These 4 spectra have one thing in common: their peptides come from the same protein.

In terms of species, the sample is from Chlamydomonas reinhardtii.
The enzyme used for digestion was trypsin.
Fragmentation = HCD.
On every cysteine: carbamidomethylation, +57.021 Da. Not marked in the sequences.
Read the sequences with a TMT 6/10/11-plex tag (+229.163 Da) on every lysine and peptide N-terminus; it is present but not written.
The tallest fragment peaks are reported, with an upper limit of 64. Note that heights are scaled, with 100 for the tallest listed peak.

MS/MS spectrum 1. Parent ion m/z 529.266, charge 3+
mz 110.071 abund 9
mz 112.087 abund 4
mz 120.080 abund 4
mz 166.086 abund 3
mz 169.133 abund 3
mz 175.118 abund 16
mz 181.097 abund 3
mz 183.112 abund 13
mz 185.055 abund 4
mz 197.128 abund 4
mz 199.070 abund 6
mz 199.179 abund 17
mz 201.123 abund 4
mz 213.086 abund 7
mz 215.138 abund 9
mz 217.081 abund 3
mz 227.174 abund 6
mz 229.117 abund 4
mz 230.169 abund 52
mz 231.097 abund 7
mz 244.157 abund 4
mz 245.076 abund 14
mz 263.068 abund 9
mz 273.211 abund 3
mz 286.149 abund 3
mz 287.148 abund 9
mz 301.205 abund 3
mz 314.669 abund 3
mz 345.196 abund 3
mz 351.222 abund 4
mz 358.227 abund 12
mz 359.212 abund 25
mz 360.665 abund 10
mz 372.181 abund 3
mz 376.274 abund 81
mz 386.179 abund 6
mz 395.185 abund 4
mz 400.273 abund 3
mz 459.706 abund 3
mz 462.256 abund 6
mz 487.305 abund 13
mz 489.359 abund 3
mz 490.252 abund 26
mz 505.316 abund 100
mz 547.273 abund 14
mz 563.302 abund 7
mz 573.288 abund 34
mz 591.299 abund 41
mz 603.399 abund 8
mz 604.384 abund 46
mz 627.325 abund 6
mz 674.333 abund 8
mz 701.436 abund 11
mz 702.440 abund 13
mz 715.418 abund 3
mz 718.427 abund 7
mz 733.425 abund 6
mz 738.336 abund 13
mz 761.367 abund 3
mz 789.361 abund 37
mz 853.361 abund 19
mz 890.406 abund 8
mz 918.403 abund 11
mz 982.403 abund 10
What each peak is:
505.316  y2
376.274  y1
230.169  cleaved tag
604.384  y3
591.299  b3
789.361  b5-CH4SO
573.288  b3-H2O
490.252  b2
359.212  b1
853.361  b5
245.076  int. DE
487.305  y2-H2O
738.336  b4
918.403  b6-CH4SO
982.403  b6
263.068  int. M(+15.99)D
674.333  b4-CH4SO
563.302  a3
462.256  a2
733.425  y4
201.123  int. EV-CO
244.157  y2-H2O++
229.117  int. EV
217.081  int. DE-CO
715.418  y4-H2O
What it could be: {"EMTM(+15.99)DEVEK": "confident"}

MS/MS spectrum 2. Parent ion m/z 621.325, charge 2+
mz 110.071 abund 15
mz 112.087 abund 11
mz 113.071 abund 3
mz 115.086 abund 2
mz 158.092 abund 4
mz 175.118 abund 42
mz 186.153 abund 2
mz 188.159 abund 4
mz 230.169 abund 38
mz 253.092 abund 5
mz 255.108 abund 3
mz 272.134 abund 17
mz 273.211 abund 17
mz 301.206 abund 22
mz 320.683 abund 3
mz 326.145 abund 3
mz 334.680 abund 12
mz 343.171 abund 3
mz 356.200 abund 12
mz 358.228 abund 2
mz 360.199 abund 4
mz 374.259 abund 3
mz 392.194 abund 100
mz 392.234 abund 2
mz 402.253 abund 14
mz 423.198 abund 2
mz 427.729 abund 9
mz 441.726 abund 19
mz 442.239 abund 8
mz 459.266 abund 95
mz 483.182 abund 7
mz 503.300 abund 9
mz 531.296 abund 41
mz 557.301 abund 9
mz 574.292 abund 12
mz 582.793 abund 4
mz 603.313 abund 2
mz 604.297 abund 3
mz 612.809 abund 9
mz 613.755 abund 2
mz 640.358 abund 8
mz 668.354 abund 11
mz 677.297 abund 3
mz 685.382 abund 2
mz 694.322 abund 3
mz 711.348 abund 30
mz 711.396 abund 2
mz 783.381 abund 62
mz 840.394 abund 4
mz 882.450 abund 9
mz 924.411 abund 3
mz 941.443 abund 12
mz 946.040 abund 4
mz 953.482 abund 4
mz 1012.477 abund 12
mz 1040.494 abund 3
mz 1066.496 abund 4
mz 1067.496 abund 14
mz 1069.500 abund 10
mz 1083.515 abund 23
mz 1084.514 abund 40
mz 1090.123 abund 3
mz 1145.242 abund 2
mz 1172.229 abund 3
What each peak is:
392.194  b5++
459.266  y4
783.381  b5
175.118  y1
531.296  b3
230.169  cleaved tag
711.348  y6
301.206  b1
441.726  b6++
272.134  y2-NH3
273.211  a1
110.071  immonium H
402.253  b2
941.443  y8
574.292  y5
334.680  b4++
112.087  immonium R-NH3
668.354  b4
882.450  b6
503.300  a3
612.809  prec-NH3++
640.358  a4
442.239  y4-NH3
483.182  int. TEHD
253.092  int. HD
158.092  y1-NH3
840.394  y7
360.199  y3
953.482  b7
343.171  y3-NH3
924.411  y8-NH3
694.322  y6-NH3
374.259  a2
423.198  int. HDVA
What it could be: {"ATEHDVANR": "confident"}

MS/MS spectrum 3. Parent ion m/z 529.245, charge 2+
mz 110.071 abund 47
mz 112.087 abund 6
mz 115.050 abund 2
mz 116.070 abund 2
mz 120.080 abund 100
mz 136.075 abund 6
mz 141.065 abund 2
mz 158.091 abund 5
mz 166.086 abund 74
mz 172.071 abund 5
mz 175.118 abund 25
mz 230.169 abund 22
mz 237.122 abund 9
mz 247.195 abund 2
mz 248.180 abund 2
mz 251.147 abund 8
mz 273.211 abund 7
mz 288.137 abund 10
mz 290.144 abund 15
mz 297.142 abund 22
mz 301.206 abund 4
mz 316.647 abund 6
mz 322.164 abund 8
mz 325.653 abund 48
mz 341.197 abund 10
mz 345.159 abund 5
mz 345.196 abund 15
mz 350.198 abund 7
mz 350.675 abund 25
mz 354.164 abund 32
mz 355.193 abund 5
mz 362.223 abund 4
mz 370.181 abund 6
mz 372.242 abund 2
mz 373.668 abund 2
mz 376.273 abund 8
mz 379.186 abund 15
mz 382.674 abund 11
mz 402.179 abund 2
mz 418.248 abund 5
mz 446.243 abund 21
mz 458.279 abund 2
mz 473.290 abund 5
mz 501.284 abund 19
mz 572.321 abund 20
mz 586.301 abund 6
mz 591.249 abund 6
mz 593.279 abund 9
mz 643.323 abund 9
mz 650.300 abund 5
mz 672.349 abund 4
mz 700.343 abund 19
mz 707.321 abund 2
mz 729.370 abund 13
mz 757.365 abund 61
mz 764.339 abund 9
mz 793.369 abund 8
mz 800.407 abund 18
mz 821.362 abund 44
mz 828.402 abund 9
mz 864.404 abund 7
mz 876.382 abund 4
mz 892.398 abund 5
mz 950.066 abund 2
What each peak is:
120.080  immonium F
166.086  y1
757.365  b7-CH4SO
821.362  b7
230.169  cleaved tag
446.243  b2
700.343  b6-CH4SO
345.196  b1
237.122  y2
828.402  b8-CH4SO
643.323  b5-CH4SO
764.339  b6
593.279  b3
793.369  a7
864.404  a8
586.301  b4-CH4SO
892.398  b8
650.300  b4
418.248  a2
172.071  int. GGG
707.321  b5
What it could be: {"DTM(+15.99)GGGGAF": "confident"}

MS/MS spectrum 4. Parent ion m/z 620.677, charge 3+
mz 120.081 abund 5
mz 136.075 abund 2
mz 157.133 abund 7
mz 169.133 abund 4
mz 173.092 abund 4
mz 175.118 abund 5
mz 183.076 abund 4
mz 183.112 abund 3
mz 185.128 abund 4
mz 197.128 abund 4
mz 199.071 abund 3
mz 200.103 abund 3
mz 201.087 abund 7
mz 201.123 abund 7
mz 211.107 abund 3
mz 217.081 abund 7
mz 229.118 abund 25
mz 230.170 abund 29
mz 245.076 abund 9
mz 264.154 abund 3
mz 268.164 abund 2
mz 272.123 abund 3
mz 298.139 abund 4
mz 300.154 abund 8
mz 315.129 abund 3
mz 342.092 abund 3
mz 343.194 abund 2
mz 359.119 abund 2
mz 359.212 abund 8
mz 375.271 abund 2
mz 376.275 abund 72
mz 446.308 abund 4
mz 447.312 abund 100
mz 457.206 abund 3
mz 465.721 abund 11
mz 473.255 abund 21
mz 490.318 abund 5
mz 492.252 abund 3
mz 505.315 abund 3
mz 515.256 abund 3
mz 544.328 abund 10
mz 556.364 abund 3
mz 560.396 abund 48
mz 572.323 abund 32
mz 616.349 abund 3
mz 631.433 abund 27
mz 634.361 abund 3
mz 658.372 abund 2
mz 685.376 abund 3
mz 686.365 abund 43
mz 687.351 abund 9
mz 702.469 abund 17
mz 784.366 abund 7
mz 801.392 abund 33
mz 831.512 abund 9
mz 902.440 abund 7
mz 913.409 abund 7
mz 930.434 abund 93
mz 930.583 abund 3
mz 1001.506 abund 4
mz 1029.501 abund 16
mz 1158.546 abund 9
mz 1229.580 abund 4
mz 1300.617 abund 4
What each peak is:
447.312  y2
930.434  b6
376.275  y1
560.396  y3
686.365  b4
801.392  b5
572.323  b3
230.170  cleaved tag
631.433  y4
229.118  int. EV
473.255  b2
702.469  y5
1029.501  b7
544.328  a3
245.076  int. DE
1158.546  b8
831.512  y6
359.212  b1
300.154  int. VEA
902.440  a6
157.133  int. AL-CO
217.081  int. DE-CO
784.366  b5-NH3
201.123  int. EV-CO
913.409  b6-NH3
201.087  int. EA
1229.580  b9
1300.617  b10
173.092  int. EA-CO
185.128  int. AL
183.076  int. EA-H2O
1001.506  a7
685.376  y11-H2O++
272.123  int. EAA
930.583  y7
211.107  int. EV-H2O
359.119  int. NDE
658.372  a4
What it could be: {"ENVNDEVEAALAK": "confident"}

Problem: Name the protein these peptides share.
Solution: Tektin (CHLREDRAFT_24358, A8J8F6).

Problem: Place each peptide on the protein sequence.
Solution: EMTMDEVEK (146-154), ATEHDVANR (274-282), ENVNDEVEAALAK (350-362), DTMGGGGAF (474-482).

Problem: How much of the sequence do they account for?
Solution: 40 of 482 residues covered (8%).